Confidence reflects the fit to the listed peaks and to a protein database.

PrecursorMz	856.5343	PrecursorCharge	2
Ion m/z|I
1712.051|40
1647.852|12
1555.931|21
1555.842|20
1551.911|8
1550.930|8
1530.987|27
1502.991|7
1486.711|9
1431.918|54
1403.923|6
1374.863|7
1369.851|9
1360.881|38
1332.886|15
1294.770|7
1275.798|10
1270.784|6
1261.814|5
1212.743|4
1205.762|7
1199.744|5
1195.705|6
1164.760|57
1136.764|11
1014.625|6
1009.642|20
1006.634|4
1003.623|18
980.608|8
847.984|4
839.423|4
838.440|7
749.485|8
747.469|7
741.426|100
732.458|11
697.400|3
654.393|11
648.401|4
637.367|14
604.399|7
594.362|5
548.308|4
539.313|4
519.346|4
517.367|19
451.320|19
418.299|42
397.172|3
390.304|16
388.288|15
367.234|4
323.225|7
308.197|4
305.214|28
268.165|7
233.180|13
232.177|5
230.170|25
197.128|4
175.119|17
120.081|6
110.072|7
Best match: [TMTpro]-IVSQK[TMTpro]PVAVY, secure
Mods: a TMTpro tag on the N-terminus and a TMTpro tag on K5; Formula: C68[13C]14H136N14[15N]4O20; Cleavages seen: 9 of 9; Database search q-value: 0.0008; Source protein: IgGFc-binding protein-like (LOC103051109, A0A9F2R171); Peptide ends: one end was not made by the enzyme; Order taken from the database: none
Labelled peaks:
int PVA: 268.165
intact tag: 305.214
int PVAV: 367.234
a1: 390.304
b1: 418.299
b2: 517.367
y5: 548.308
b3: 604.399
int SQK[TMTpro]: 648.401
b4: 732.458
int VSQK[TMTpro]: 747.469
y6: 980.608
a5: 1136.764
b5: 1164.760
y8: 1195.705
b6: 1261.814
y9: 1294.770
a7: 1332.886
b7: 1360.881
a8: 1403.923
b8: 1431.918
a9: 1502.991
b9: 1530.987
parent: 1712.051

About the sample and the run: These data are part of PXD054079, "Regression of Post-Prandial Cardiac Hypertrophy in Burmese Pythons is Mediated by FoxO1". Material from Python bivittatus was analysed. Proteins were cut into peptides with trypsin. What were the spectra measured on? Q Exactive HF-X. Charge deconvolution was applied to those fragments whose charge was readable.